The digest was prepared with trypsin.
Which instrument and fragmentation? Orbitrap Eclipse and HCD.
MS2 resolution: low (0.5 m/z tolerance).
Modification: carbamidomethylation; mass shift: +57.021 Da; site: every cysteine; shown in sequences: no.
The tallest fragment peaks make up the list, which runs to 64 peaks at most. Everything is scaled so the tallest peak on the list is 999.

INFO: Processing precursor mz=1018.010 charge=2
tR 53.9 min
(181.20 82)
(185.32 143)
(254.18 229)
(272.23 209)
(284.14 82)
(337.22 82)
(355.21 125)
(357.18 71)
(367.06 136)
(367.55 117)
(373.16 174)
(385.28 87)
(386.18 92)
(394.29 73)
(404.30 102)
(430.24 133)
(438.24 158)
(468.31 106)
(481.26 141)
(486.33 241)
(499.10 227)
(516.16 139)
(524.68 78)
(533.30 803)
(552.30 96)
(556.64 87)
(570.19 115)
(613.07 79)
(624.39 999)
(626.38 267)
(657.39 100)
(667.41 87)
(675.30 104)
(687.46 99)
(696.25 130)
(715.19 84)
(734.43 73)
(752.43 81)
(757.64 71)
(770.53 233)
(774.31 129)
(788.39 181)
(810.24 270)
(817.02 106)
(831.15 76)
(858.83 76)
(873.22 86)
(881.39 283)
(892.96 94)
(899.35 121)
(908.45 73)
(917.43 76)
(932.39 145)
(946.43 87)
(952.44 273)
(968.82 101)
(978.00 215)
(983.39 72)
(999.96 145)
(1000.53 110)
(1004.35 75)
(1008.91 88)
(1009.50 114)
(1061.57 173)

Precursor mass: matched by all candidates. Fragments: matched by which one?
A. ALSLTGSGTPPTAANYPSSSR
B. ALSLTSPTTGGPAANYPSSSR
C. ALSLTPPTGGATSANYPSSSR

The peptide is ALSLTGSGTPPTAANYPSSSR (A). Matched b and y ions by option: 13 for A, 9 for B and 9 for C.

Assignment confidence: firm, 99%
Fragment matches:
b3-H2O 254.18
b3 272.23
a4 357.18
b4 385.28
b5-H2O 468.31
b5 486.33
y5 533.30
y12^2 624.39
b8 687.46
y6 696.25
b9 788.39
y7 810.24
y8 881.39
y9 952.44
p-H2O^2 1008.91